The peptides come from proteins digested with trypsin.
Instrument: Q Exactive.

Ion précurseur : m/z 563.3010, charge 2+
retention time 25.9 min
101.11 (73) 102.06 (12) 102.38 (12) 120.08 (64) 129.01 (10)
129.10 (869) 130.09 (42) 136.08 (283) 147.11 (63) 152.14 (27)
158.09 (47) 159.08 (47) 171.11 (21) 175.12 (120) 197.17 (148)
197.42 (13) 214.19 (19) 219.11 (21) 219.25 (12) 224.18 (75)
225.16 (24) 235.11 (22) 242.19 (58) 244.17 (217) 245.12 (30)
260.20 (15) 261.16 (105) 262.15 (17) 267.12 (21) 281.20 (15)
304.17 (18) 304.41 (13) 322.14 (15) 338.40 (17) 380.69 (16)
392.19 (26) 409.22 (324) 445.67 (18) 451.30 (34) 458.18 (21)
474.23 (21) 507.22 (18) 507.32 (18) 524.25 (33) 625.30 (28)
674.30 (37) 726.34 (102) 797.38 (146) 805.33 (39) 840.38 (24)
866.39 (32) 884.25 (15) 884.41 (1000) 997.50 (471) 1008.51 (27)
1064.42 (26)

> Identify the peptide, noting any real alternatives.
KLSATTDFSR
Chance of being right: 0.99

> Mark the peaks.
a1 101.11, imm. F 120.08, y1-NH3 158.09, int SA 159.08, y1 175.12, a2 214.19, b2-H2O 224.18, b2-NH3 225.16, int FS 235.11, b2 242.19, y2-NH3 245.12, y2 262.15, y3-NH3 392.19, y3 409.22, y4-NH3 507.22, y4 524.25, y5 625.30, y6 726.34, y7 797.38, y8-H2O 866.39, y8 884.41, y9 997.50

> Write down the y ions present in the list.
y1, y2, y3, y4, y5, y6, y7, y8 and y9.